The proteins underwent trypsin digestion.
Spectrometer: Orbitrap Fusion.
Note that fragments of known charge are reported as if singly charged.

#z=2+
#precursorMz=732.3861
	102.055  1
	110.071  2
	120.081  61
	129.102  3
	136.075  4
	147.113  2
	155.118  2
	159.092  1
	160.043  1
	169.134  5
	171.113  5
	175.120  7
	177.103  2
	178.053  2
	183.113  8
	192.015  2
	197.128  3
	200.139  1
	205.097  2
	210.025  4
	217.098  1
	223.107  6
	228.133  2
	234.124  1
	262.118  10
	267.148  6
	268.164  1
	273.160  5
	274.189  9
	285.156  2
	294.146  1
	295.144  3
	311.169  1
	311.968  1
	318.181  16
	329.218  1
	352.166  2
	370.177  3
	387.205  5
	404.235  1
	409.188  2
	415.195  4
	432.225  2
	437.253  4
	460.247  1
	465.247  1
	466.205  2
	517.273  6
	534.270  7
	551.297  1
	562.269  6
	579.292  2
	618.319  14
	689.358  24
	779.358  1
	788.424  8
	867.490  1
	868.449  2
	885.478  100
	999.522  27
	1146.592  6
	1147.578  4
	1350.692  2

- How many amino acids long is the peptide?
  14 residues in total.

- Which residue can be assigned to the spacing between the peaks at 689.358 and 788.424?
  Between the peaks lies a gap of 99.066, matching valine (V), for which the residue mass is 99.068.

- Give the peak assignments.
  y1 +R = 175.120, y2 +V = 274.189, y4 +GE = 460.247, y5 +G = 517.273, y6 +T = 618.319, y7 +A = 689.358, y8 +V = 788.424, y9 +P = 885.478, y10 +N = 999.522, y11 +F = 1146.592, y13 +GF = 1350.692, b2 +IG = 171.113, b3 +F = 318.181, b4 +F = 465.247, b5 +N = 579.292, y9-NH3 = 868.449, b5-NH3 = 562.269, a4 = 437.253, a5 = 551.297, internal PV-CO = 169.134, internal GF-CO = 177.103, internal PV = 197.128, internal GF = 205.097, internal FN-CO = 234.124, internal FN = 262.118, internal FF-CO = 267.148, internal PVA = 268.164, internal FF = 295.144, internal NPV = 311.169, internal GFF = 352.166, internal FFN = 409.188, internal GFFN = 466.205, immonium E = 102.055, immonium F = 120.081

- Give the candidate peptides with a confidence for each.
  1. IGFFNPVATGGEVR (0.99)